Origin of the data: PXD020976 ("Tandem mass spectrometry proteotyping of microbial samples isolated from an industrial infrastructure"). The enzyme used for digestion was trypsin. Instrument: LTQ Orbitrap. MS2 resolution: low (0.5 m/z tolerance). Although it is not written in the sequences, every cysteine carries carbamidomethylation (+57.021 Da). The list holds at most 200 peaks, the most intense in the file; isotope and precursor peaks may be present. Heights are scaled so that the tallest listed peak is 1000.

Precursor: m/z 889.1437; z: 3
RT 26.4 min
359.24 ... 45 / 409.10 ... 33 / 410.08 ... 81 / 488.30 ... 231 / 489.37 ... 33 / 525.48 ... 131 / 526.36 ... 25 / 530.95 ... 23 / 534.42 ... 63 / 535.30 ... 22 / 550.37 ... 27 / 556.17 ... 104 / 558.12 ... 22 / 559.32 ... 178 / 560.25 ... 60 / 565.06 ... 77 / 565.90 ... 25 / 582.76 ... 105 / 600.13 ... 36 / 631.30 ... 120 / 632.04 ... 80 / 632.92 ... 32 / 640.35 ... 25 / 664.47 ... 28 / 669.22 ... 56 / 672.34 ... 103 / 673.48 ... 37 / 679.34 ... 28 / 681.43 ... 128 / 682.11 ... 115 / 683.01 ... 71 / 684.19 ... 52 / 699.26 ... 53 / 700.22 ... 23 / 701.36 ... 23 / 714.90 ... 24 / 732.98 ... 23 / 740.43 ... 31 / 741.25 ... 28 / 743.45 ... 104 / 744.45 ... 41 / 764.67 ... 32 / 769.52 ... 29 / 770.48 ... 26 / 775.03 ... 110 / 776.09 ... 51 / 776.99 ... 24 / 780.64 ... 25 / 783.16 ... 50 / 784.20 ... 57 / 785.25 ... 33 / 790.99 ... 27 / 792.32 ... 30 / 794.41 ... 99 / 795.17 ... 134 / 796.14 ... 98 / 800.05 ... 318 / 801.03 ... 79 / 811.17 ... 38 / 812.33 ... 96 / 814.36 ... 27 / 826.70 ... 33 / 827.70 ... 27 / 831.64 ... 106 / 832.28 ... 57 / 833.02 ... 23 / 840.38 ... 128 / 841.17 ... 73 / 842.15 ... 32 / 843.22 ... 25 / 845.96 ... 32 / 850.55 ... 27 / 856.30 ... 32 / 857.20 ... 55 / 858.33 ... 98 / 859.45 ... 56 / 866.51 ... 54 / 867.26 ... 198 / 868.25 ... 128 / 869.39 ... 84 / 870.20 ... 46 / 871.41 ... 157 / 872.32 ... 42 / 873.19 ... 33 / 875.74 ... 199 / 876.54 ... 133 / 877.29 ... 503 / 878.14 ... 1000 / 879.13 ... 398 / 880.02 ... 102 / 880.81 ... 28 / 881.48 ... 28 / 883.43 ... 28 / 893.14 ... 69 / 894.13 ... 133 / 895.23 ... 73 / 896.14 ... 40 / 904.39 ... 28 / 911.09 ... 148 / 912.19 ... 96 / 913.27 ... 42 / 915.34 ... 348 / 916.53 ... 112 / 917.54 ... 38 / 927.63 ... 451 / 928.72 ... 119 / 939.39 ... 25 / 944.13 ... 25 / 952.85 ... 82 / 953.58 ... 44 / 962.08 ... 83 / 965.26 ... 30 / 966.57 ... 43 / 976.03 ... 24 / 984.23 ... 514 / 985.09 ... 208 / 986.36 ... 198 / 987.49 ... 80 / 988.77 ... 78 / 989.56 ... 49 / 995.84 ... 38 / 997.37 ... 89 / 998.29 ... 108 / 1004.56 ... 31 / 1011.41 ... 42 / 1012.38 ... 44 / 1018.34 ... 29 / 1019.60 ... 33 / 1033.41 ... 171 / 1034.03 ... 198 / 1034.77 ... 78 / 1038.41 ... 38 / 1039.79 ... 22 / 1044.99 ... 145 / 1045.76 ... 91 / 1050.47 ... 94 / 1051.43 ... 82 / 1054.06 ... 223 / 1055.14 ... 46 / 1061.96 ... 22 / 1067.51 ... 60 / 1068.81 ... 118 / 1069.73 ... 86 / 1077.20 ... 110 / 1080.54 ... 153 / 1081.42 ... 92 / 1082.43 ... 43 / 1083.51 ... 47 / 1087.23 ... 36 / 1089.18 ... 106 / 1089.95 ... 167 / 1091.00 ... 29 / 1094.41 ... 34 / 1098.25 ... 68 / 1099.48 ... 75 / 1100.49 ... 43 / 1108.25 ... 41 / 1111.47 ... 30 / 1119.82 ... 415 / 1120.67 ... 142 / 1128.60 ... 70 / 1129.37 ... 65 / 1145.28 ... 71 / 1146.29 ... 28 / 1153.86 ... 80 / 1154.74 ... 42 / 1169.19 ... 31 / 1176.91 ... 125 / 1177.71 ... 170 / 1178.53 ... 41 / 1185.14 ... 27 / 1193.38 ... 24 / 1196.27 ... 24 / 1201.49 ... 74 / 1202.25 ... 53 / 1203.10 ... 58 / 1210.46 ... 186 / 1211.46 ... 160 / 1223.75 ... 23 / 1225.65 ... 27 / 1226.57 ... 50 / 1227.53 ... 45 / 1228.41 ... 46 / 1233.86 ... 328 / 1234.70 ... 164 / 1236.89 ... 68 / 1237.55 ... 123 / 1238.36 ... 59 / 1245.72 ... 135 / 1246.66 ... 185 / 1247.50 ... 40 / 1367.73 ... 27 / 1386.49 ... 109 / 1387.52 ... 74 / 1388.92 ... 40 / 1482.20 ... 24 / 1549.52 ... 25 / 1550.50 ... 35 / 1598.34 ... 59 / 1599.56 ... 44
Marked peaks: y3 +LAR (359.24), y4 +E (488.30), y5 +A (559.32), y6 +L (672.34), y7 +A (743.45), y8 +D (858.33), y9 +G (915.34), y10 +A (986.36), y11 +I (1099.48), y14 +GTE (1386.49), y16++ +PD (800.05), y17++ +R (878.14), y18++ +V (927.63), y19++ +L (984.23), y20++ +V (1034.03), y22++ +TA (1119.82), y24++ +LD (1233.86), b7 (699.26), b8 +L (812.33), b10 +VR (1067.51), b11++ +P (582.76), b19++ (962.08), b20++ +A (997.37), b21++ +L (1054.06), b22++ +A (1089.95), b4-H2O (410.08), b8-H2O (794.41), b10-NH3 (1050.47), b15-H2O++ (775.03), b22-H2O++ (1080.54), b16++ or y8-H2O (840.38), b24++ or y12-H2O (1210.46), y4 M+1 (489.37), y5 M+1 (560.25), y6 M+1 (673.48), b7 M+1 (700.22), y7 M+1 (744.45), y8 M+1 (859.45), y9 M+1 (916.53), y10 M+1 (987.49), y11 M+1 (1100.49), y14 M+1 (1387.52)
Proposed sequence: QALDTAVLVRPDGTEIAGDALAELAR - confident
PTMs: none
Molecular formula: C114H193N33O40
Matched intensity: 40%
Cleavages seen: 18 of 25
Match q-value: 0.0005
Residues the ladder does not order: Q1-A2, L3-D4, T5-A6, G13-E15, L24-R26